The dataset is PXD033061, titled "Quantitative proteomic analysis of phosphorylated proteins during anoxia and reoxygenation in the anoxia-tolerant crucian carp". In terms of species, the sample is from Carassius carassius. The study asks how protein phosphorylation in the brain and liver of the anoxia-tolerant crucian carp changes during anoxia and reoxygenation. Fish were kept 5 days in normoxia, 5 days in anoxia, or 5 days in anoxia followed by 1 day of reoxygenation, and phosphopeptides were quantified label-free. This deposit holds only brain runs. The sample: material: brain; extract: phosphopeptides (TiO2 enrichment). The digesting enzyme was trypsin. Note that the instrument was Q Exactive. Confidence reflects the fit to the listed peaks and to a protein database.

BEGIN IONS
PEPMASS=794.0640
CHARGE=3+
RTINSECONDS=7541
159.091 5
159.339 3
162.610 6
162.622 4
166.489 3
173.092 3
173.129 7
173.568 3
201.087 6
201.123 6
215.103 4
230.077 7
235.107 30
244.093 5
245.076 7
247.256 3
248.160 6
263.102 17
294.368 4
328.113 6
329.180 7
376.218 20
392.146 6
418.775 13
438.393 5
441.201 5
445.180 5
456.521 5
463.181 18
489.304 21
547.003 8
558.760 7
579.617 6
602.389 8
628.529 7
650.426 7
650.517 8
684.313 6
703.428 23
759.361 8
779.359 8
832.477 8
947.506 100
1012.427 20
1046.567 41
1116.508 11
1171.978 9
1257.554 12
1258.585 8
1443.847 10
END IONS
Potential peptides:
- DFEALKAEETAEVDETLLQTK (confidence 99%)
Formula: C103H166N24O40 | Share of listed intensity explained: 63% | Bonds covered: 11 of 20 | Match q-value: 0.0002 | Protein match: Microtubule-associated protein 1B-like (LOC113049537, A0A6P6K7B5) | Protein positions: 839-859 | Neutral mass: 2379.170 Da | Order taken from the database: D1-F2, L5-E12, T20-K21
Peak labels: 248.160 (y2) | 376.218 (y3) | 489.304 (y4) | 602.389 (y5) | 703.428 (y6) | 832.477 (y7) | 947.506 (y8) | 1046.567 (y9) | 263.102 (b2) | 392.146 (b3) | 463.181 (b4) | 445.180 (b4-H2O) | 1116.508 (b10-H2O) | 558.760 (b10-H2O^2) | 235.107 (a2) | 173.092 (internal TA) | 201.087 (internal EA) | 215.103 (internal VD) | 245.076 (internal DE) | 329.180 (internal KAE)